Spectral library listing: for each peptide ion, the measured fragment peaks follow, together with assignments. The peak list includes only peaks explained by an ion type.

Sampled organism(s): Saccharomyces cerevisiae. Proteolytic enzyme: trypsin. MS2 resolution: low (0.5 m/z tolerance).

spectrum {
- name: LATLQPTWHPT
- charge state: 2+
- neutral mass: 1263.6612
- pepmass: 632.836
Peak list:
[738.39 1000] "y(6)"
[739.39 318] "y(6) isotope"
[522.29 227] "y(4)-H2O"
[527.36 200] "b(5)"
[509.35 191] "b(5)-H2O"
[381.29 139] "b(4)-H2O"
[286.22 137] "b(3)"
[866.45 126] "y(7)"
[371.30 103] "a(4)"
[354.22 102] "y(3)"
[540.29 99] "y(4)"
[499.36 91] "a(5)"
[867.45 61] "y(7) isotope"
[623.87 60] "parent-H2O++"
[849.43 51] "y(7)-NH3"
[399.30 50] "b(4)"
[641.34 50] "y(5)"
[576.34 45] "y(10)++"
[624.36 38] "b(6)"
[979.52 35] "y(8)"
[336.21 33] "y(3)-H2O"
[848.45 32] "y(7)-H2O"
}
Match confidence: confident